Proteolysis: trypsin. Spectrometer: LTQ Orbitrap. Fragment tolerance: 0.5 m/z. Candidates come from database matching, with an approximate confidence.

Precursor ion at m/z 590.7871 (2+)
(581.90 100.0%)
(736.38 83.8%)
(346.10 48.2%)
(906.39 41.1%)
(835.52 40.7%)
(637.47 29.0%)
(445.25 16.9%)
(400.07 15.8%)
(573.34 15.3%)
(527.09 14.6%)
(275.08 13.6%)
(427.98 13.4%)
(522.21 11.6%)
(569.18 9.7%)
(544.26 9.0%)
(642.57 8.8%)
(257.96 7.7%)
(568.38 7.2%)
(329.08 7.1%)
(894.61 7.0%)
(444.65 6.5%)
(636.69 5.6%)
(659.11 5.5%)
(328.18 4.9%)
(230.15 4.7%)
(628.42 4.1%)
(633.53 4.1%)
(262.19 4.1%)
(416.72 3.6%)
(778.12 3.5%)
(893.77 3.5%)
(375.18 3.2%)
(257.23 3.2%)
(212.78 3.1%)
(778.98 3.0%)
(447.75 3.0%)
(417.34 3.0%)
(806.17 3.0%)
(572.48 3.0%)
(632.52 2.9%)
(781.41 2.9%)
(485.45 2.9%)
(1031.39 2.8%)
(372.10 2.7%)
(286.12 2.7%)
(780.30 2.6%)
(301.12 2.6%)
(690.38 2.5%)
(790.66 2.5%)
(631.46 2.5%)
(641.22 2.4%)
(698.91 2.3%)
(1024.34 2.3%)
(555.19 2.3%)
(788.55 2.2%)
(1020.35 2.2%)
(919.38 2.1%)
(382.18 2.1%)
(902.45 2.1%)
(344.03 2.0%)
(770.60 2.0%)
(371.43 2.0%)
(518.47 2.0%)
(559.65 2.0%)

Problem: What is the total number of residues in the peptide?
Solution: Its length is 10 residues.

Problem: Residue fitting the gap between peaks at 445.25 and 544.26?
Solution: They sit 99.01 apart, and that matches valine (V) (residue mass 99.07).

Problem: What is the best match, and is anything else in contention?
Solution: C[Carbamidomethyl]NAVVDFLDK
Estimated probability: 99%

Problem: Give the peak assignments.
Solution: b2-NH3+ = 257.96, y2+ = 262.19, b2+ = 275.08, b3-H2O+ = 328.18, b3-NH3+ = 329.08, b3+ = 346.10, y3+ = 375.18, b4-NH3+ = 427.98, b4+ = 445.25, y4+ = 522.21, b5-NH3+ = 527.09, b5+ = 544.26, precursor-H2O++ = 581.90, y5+ = 637.47, b6-H2O+ = 641.22, y6+ = 736.38, y7+ = 835.52, b8-NH3+ = 902.45, y8+ = 906.39, b8+ = 919.38